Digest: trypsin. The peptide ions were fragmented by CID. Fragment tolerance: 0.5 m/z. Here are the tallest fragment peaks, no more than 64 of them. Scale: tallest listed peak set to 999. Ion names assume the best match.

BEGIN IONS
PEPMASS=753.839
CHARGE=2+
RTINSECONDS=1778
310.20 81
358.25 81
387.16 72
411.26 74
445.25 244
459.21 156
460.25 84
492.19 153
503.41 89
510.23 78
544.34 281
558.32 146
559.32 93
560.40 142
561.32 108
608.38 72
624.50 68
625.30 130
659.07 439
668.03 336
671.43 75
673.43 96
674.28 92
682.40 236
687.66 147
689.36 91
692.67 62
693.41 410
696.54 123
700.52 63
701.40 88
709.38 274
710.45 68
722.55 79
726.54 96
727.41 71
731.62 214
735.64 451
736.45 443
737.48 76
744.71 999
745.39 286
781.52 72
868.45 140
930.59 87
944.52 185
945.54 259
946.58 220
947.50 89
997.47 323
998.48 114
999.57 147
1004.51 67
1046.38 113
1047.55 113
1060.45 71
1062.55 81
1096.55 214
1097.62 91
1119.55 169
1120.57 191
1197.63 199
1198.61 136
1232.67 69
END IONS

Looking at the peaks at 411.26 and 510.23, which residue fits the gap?
The residue mass of valine (V) is 99.07, which matches the gap of 98.97.

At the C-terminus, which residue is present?
Lysine (K).

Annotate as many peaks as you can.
{"y5": 503.41, "y7": 781.52, "y8": 868.45, "y9": 997.47, "y10": 1096.55, "y11": 1197.63, "y12^2+": 668.03, "y13^2+": 696.54, "b3": 310.20, "b4": 411.26, "b5": 510.23, "b9": 1004.51, "b11": 1232.67, "y4-NH3": 387.16, "y12-H2O^2+": 659.07, "b5-H2O": 492.19, "prec-H2O^2+": 744.71, "y9 isotope": 998.48, "y10 isotope": 1097.62, "y11 isotope": 1198.61}

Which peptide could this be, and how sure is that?
DGHTVESYDVEAGK (confidence 99%)

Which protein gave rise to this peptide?
Putative multiple sugar transport system ATP-binding protein (SAMN02745229_01099, A0A1M5WP58, Butyrivibrio fibrisolvens), residues 220 to 233.

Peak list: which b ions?
b3, b4, b5, b9 and b11.

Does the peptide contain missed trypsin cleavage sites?
Zero missed sites.